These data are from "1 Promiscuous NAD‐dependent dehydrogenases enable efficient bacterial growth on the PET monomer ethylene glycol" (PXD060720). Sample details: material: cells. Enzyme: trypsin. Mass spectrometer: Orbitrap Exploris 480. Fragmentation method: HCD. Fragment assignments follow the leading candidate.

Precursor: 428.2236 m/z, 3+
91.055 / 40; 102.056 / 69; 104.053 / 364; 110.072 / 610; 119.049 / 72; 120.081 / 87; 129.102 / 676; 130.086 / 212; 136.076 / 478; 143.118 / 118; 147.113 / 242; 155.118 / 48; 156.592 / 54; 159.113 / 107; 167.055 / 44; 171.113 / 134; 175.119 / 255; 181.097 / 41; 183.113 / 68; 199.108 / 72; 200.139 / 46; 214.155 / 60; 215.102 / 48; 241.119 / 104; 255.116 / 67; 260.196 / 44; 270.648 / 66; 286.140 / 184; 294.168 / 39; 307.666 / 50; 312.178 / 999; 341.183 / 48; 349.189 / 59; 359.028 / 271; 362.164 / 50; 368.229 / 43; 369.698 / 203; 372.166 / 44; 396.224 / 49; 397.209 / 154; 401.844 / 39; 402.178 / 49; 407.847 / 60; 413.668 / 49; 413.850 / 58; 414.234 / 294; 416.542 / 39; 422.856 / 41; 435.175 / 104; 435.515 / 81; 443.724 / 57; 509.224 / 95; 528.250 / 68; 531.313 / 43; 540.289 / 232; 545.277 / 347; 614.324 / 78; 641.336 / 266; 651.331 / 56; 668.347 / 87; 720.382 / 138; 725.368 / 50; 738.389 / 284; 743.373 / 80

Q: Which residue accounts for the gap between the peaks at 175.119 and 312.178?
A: Taking the difference yields 137.059, in agreement with histidine (H), residue mass 137.059.

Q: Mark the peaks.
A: 312.178: y2 | 110.072: immonium H | 104.053: immonium M | 545.277: b5 | 414.234: b4 | 738.389: y6 | 641.336: y5 | 175.119: y1 | 540.289: y4 | 369.698: y6^2 | 286.140: internal-AVD | 397.209: b4-NH3 | 720.382: y6-H2O | 171.113: internal-AV | 143.118: internal-AV-CO | 743.373: b7 | 199.108: b4-NH3^2 | 183.113: b2-NH3 | 528.250: b5-NH3 | 270.648: y4^2 | 156.592: y2^2 | 725.368: b7-H2O | 396.224: b4-H2O | 215.102: internal-VD | 200.139: b2 | 294.168: y2-H2O

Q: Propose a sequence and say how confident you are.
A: KAVDMPTIDHR
Assignment confidence: 99%

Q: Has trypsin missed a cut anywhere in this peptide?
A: The number of missed sites is 1: after K1.

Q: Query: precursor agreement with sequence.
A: The calculated m/z is 428.2239, so the error is -0.8 ppm.